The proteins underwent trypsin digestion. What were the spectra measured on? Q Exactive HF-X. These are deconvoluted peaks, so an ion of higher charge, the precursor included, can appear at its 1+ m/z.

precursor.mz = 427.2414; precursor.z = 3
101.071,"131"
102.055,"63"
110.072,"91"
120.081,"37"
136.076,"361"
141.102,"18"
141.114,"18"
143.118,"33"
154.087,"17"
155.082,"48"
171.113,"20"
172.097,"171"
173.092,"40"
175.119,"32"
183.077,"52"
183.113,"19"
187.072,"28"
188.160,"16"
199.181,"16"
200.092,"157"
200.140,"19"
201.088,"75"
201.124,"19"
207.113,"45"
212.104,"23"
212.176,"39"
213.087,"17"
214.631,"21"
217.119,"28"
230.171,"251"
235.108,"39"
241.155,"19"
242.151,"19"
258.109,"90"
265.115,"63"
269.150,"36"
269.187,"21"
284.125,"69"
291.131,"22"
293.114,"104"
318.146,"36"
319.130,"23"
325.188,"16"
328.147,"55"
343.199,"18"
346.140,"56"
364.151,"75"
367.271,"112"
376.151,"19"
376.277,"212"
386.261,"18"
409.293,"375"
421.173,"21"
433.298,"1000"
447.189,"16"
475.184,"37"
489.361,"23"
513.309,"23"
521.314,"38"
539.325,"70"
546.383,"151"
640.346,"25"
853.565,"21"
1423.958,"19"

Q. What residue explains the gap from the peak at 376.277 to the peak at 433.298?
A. Difference 57.021, in line with glycine (G) (residue mass 57.021).

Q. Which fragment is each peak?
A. {"y1": 376.28, "y2": 433.30, "y3": 546.38, "b2": 201.09, "b3": 364.15, "b2-H2O": 183.08, "b3-H2O": 346.14, "b4-H2O": 475.18, "a1": 102.06, "a2": 173.09, "int(GL-CO)": 143.12, "int(GL)": 171.11, "int(AY-CO)": 207.11, "int(AY)": 235.11, "int(AGL)": 242.15, "int(EAG)": 258.11, "int(YE)": 293.11, "int(YEAG)": 421.17, "imm. Y": 136.08, "whole tag": 230.17}

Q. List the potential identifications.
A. EAYEAGLIGK(+229.16)
Probability: 0.99

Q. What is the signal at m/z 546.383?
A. The ion at m/z 546.383 is y3, corresponding to the last 3 residues (IGK), charge 1+.

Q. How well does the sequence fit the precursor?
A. With a calculated m/z of 427.2414, the error comes to +0.1 ppm.

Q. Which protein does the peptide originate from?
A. NADH dehydrogenase [ubiquinone] flavoprotein 1, mitochondrial (NDUFV1, P49821), residues 175 to 184.